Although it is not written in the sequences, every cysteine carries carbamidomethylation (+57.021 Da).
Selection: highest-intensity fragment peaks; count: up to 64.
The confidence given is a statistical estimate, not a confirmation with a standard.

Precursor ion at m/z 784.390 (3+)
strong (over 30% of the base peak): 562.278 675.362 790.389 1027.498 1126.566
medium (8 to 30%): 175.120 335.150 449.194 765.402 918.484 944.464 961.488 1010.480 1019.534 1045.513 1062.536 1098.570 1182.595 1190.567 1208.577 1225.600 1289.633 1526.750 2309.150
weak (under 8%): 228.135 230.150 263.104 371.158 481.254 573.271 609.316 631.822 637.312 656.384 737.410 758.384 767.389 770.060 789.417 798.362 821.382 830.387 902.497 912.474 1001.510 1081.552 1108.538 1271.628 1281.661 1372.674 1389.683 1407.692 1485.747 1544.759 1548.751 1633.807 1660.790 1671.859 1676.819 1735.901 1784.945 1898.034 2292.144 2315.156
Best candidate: KTHNQGVFDVYTK[Carbamyl]DILNCR - 90%
Chemical formula: C101H159N31O32S | Explained intensity: 76% | Bonds covered: 15 of 18 | Measured neutral mass: 2350.148 Da
Ion assignments: [(175.120, "y1"), (228.135, "int LN"), (230.150, "b2"), (263.104, "int FD"), (335.150, "y2"), (449.194, "y3"), (481.254, "b4"), (562.278, "y4"), (609.316, "b5"), (675.362, "y5"), (737.410, "a7"), (765.402, "b7"), (790.389, "y6"), (830.387, "b14-NH3++"), (912.474, "b8"), (944.464, "y7-NH3"), (961.488, "y7"), (1010.480, "b9-NH3"), (1027.498, "b9"), (1045.513, "y8-NH3"), (1062.536, "y8"), (1098.570, "a10"), (1126.566, "b10"), (1208.577, "y9-NH3"), (1225.600, "y9"), (1271.628, "b11-H2O"), (1289.633, "b11"), (1372.674, "b12-H2O"), (1544.759, "b13-NH3"), (1676.819, "b14")]

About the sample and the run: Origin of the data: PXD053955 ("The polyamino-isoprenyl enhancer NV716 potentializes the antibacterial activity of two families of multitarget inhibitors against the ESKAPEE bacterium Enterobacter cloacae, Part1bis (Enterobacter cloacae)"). Origin (species): Enterobacter cloacae. The study tests whether the membrane-permeabilizing enhancer NV716 lets oxadiazolone (OX) and cyclipostin/cyclophostin (CyC) inhibitors act on Enterobacter cloacae. It identifies their protein targets by click-chemistry activity-based protein profiling. Cultures were treated with alkyne probes iBPyneOX or CyC32yne plus NV716, or DMSO plus NV716 as the control. Biotin-clicked proteins were enriched on streptavidin and compared by label-free quantification. The proteins had been digested by trypsin. The measurements were made on Q Exactive Plus. Processing: isotope clusters collapsed and converted to charge 1; other peaks left as measured.